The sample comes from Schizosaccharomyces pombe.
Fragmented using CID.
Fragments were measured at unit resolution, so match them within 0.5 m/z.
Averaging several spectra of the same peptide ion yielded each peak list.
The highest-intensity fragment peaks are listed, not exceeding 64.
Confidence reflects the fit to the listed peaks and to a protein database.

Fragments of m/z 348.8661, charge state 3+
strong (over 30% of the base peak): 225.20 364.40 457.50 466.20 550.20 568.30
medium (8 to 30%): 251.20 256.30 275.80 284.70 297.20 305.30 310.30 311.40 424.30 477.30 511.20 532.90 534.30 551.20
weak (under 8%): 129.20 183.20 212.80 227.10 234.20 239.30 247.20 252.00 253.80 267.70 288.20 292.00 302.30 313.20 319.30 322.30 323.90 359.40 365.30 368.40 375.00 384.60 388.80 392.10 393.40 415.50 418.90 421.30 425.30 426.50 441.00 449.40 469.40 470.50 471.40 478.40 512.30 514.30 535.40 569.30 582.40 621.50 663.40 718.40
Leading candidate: IHILGSNYK [0.99]
Formula: C48H77N13O13
Explained intensity: 47%
Source protein: Sec14 cytosolic factor (sec14, Q10137)
Ions assigned: {"466.20": "y(8)²⁺", "568.30": "y(5)", "457.50": "y(8)-H2O²⁺", "364.40": "b(3)", "424.30": "y(3)", "275.80": "y(5)-H2O²⁺", "284.70": "y(5)²⁺", "251.20": "b(2)", "477.30": "b(4)", "310.30": "y(2)", "511.20": "y(4)", "534.30": "b(5)", "256.30": "y(4)²⁺", "569.30": "y(5)+i", "425.30": "y(3)+i", "365.30": "b(3)+i", "535.40": "b(5)+i", "621.50": "b(6)", "512.30": "y(4)+i", "478.40": "b(4)+i"}